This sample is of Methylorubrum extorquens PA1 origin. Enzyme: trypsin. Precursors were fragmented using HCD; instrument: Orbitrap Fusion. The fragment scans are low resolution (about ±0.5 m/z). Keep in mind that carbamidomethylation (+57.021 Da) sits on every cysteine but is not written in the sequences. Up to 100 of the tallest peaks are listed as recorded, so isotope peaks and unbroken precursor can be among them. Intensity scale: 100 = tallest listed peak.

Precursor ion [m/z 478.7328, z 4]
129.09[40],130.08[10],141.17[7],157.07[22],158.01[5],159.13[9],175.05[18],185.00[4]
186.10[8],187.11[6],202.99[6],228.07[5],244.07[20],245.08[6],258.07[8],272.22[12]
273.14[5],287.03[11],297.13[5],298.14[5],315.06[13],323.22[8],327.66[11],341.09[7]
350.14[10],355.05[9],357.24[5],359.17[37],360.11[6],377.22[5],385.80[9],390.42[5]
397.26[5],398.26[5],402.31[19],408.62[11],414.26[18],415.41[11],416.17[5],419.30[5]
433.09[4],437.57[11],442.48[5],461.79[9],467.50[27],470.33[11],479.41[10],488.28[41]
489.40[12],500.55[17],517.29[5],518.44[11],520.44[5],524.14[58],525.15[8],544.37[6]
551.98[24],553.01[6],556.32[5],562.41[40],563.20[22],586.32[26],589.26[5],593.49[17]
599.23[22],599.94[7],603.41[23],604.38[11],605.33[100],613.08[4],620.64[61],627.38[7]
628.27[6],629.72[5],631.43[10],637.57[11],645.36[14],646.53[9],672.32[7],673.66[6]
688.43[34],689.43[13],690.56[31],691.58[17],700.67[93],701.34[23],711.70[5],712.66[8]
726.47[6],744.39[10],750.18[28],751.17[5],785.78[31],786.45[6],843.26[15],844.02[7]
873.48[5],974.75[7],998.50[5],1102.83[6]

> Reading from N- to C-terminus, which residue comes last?
R = arginine.

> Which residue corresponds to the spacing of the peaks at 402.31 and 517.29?
The spacing of 114.98 matches aspartate (D), whose residue mass is 115.03.

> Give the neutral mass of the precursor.
The neutral mass is 1910.902 Da, from (m/z − 1.00728) × 4.

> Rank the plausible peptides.
VGADAVCHGATGKGNDQVR
Match confidence: 99%
Not ruled out: none close

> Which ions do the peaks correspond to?
y18^3 (605.33), y13^2 (700.67), y12^2 (620.64), y15^3 (524.14), y16^3 (562.41), a2 (129.09), y6 (688.43), y15^2 (785.78), y14^2 (750.18), y13^3 (467.50), y17^3 (586.32), y11^2 (551.98), b2 or y1-H2O (157.07), y3 (402.31), y1 (175.05), b5 (414.26), y14^3 (500.55), y16^2 (843.26), a7 (645.36), y6 M+1 (689.43), y5 (631.43), y4 (517.29), b11^2 (520.44), y8 (873.48), b13^2 (613.08)